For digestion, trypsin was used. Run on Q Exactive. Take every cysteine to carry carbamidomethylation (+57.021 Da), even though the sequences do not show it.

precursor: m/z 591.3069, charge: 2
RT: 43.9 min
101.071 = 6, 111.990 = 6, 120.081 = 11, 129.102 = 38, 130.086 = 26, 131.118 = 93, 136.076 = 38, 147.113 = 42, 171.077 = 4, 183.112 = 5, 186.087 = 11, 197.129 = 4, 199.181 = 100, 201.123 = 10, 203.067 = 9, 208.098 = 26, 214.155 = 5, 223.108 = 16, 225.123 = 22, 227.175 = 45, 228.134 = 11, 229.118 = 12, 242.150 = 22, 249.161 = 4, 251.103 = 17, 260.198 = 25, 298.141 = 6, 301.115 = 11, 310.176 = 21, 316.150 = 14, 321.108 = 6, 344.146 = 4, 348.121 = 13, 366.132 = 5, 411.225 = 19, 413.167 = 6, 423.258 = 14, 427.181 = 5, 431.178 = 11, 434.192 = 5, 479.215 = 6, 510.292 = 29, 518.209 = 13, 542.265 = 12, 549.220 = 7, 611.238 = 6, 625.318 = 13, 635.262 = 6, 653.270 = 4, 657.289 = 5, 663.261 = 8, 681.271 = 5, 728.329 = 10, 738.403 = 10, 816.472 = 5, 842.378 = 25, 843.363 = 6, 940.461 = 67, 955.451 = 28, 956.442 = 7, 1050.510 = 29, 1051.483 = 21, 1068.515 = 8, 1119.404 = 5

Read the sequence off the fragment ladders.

In neutral form, the 2+ precursor at m/z 591.3069 has a mass of 1180.599 Da.

Take water plus a proton (19.018) as the start and read the y series from the C-terminus:
y1 147.113: +128.095 = K
y2 260.198: +113.085 = L/I
y3 423.258: +163.060 = Y
y4 510.292: +87.034 = S
y5 625.318: +115.026 = D
y6 738.403: +113.085 = L/I
y8 940.461: +202.058 = a gap consistent with A + M, or D + S
y9 1068.515: +128.054 = Q
Mass difference, last y ion to MH+: 113.09 = L/I

Sequence with mass gaps: LQ[gap 202.058]LDSYLK. Each L may be isoleucine.

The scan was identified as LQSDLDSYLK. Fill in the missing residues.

202.058 Da is SD, whose residues add up to 202.059.
The whole peptide comes to 1180.598 Da, against 1180.599 measured.

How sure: secure, 99%
Ion assignments:
y1+: 147.11
y2+: 260.20
y3+: 423.26
y4+: 510.29
y5+: 625.32
y6+: 738.40
y8+: 940.46
y9+: 1068.52
b2+: 242.15
y1-H2O+: 129.10
y1-NH3+: 130.09
y9-H2O+: 1050.51
b2-NH3+: 225.12
b4-NH3+: 427.18
a2+: 214.16
int SDL-H2O: 298.14
int SDL: 316.15
int DLD: 344.15
int DSY-H2O: 348.12
int DSY: 366.13
int SDLD: 431.18
int LDSY: 479.22
imm Q: 101.07
imm Y: 136.08